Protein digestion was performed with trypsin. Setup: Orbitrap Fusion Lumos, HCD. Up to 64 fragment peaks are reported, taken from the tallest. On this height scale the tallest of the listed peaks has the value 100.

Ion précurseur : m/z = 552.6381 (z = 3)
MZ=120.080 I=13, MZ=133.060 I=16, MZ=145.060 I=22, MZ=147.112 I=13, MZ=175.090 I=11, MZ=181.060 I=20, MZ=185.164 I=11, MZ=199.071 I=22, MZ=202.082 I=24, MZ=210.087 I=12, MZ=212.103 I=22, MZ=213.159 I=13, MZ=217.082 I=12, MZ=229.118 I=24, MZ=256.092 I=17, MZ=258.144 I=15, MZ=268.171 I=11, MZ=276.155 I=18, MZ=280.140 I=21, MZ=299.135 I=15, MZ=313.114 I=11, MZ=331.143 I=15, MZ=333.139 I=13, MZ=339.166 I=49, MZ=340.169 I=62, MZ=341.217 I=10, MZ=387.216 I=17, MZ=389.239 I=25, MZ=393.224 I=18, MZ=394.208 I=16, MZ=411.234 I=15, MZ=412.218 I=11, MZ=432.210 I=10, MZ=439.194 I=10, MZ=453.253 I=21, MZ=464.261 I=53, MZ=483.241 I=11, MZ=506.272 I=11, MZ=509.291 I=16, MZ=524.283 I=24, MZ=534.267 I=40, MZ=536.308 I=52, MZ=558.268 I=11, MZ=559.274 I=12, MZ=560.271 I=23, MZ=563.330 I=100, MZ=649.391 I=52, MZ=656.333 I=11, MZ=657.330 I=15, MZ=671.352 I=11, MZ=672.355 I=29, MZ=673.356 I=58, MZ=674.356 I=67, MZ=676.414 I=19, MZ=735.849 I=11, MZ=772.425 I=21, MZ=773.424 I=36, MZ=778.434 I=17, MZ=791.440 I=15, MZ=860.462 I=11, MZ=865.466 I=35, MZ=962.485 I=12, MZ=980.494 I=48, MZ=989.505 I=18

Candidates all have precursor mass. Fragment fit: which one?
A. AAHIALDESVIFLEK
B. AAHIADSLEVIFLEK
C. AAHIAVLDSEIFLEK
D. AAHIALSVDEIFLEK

C, which is AAHIAVLDSEIFLEK. Matching the b and y ions to the spectrum gives 8 for A, 8 for B, 14 for C and 9 for D.

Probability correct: 0.95
Fragment ions: 120.080 immonium F, 147.112 y1, 185.164 internal-VL-CO, 199.071 internal-SE-H2O, 213.159 internal-VL, 217.082 internal-SE, 229.118 internal-LD, 258.144 y2-H2O, 276.155 y2, 280.140 b3, 387.216 b8-H2O^2+, 389.239 y3, 393.224 b4, 464.261 b5, 536.308 y4, 563.330 b6, 649.391 y5, 676.414 b7, 773.424 b8-H2O, 778.434 y6, 791.440 b8, 860.462 b9-H2O, 865.466 y7, 962.485 y8-H2O, 980.494 y8, 989.505 b10-H2O